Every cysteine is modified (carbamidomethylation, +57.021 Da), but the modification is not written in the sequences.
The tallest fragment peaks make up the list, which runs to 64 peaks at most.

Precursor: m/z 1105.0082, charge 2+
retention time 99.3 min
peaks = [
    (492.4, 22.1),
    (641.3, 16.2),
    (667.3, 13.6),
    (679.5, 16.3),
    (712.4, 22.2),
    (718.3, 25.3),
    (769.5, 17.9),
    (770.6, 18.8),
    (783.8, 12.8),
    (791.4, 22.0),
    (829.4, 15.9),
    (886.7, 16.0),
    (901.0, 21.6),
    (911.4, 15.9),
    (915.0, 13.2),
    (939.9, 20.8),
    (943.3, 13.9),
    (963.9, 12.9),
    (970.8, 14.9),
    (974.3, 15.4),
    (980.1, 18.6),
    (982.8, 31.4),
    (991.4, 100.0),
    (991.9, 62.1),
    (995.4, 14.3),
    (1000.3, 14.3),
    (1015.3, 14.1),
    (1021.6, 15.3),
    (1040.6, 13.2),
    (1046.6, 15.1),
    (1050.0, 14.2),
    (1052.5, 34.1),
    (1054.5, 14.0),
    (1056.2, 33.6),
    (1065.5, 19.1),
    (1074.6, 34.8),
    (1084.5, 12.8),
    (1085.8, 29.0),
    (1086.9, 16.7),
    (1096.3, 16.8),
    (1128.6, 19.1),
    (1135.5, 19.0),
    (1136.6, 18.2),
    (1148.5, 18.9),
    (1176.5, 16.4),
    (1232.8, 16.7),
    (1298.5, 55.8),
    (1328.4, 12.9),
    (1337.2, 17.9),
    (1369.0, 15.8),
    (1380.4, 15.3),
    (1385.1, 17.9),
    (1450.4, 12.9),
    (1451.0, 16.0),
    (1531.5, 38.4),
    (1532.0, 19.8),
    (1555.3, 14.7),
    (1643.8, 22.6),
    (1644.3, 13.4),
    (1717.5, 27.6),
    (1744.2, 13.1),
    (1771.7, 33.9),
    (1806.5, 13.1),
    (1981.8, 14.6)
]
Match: VQPLQLTMYSDYSTDYER
Confidence in the match: 0.90
Lower-ranked matches: -
Chemical formula: C97H145N23O34S; Calculated monoisotopic mass: 2208.0045 Da; Matched intensity: 25%; Cleavages seen: 6 of 17; Neutral mass: 2208.002 Da
Fragment ions: 679.5 -> b6 | 911.4 -> b8 | 991.4 -> y16++ | 1046.6 -> a9 or y17-H2O++ | 1074.6 -> b9 | 1096.3 -> precursor-H2O++ | 1135.5 -> y9 | 1298.5 -> y10 | 1643.8 -> y13 | 1771.7 -> y14 | 1981.8 -> y16

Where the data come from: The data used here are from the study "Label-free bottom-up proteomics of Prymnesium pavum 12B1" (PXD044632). The sample analysed here came from Prymnesium parvum. Sample details: strain: 12B1; material: lyophilized cell pellet; extract: tryptic peptides (urea/SDS lysate). Enzyme used for proteolysis: trypsin. How were the spectra acquired? On Orbitrap Fusion, using CID. Expect fragment mass errors of up to 0.5 m/z.